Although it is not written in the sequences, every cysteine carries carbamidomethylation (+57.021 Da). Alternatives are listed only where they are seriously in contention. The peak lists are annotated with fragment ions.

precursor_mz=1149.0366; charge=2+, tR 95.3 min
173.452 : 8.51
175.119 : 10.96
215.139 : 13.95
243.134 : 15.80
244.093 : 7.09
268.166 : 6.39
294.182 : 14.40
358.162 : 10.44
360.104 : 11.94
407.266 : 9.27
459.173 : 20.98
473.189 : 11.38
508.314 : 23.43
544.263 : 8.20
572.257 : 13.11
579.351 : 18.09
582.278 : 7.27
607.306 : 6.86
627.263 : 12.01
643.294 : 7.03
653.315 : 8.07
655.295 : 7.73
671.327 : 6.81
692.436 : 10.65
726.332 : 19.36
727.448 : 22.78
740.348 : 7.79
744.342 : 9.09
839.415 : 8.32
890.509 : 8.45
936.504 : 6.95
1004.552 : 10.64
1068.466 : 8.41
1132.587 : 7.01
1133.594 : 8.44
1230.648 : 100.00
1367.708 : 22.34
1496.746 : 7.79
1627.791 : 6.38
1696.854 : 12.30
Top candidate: no peptide assigned
Neutral mass: 2296.059 Da

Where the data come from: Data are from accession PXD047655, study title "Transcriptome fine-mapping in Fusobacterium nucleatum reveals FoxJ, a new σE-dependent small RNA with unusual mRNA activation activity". Taxonomy: Fusobacterium nucleatum subsp. nucleatum ATCC 23726. Recorded for this sample: strain: ATCC 23726; material: cells; genome: NZ_CP028109.1. Peptides were produced with trypsin as the protease. Fragment spectra were generated by HCD and measured on Orbitrap Fusion.